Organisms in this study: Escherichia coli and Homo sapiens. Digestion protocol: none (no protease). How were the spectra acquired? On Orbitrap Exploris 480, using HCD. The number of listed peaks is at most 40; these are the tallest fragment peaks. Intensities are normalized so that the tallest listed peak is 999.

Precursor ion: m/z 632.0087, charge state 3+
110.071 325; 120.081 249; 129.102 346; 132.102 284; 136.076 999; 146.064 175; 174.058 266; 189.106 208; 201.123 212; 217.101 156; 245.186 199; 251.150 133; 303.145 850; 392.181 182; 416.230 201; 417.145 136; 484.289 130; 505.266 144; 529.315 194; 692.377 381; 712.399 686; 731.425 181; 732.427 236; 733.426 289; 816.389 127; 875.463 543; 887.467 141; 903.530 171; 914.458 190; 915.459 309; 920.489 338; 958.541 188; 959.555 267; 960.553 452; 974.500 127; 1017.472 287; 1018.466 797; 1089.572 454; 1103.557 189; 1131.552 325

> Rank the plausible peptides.
  KNLQLDYVDLYLIHF [confident, 99%]

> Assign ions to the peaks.
136.076 → imm. Y
303.145 → y2
712.399 → b6
875.463 → b7
692.377 → y5
920.489 → y7
110.071 → imm. H
120.081 → imm. F
416.230 → y3
529.315 → y4
392.181 → internal-LDY
505.266 → internal-DLYL
251.150 → internal-IH
484.289 → b4

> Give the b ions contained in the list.
b4, b6 and b7.

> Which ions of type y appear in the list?
y2, y3, y4, y5 and y7.

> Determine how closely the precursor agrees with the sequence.
Using the theoretical m/z of 632.0085, one obtains an error of +0.3 ppm.

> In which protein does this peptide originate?
Aldo-keto reductase family 1 member C1 (AKR1C1, Q04828, Homo sapiens), residues 104 to 118 (shared; other genes: 1).